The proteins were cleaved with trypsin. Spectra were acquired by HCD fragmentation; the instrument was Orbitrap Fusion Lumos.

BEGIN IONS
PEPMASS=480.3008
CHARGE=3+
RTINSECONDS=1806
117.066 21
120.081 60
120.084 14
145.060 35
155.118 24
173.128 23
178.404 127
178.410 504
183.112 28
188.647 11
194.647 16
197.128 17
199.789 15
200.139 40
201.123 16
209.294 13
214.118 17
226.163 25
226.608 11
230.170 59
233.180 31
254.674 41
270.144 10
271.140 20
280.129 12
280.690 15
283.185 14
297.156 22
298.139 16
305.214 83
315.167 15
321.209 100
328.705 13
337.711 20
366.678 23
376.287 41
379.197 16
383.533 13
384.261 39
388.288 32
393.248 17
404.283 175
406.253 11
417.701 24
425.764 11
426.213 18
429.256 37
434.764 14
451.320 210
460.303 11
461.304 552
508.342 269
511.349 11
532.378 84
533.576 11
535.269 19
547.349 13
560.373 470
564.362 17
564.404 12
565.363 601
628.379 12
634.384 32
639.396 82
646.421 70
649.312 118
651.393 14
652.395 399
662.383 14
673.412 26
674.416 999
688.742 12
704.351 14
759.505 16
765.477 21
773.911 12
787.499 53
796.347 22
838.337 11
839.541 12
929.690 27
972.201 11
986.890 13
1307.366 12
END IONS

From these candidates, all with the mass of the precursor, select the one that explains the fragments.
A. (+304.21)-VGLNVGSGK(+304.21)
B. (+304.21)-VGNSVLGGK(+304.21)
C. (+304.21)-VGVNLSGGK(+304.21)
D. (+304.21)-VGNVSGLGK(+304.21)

The answer is C.

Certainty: 0.99
Fragment assignments:
674.416,b4
565.363,y3
461.304,b2
560.373,b3
652.395,y4
508.342,y2
451.320,y1
404.283,b1
532.378,a3
305.214,whole tag
646.421,a4
787.499,b5
254.674,y2^2
376.287,a1
145.060,internal SG
634.384,y4-H2O
183.112,internal LS-H2O
226.163,y1^2
173.128,internal LS-CO
297.156,internal NLS-H2O
117.066,internal SG-CO
765.477,y5
271.140,internal GVN
214.118,internal VN
201.123,internal LS
759.505,a5
315.167,internal NLS
283.185,y3^2
547.349,y3-H2O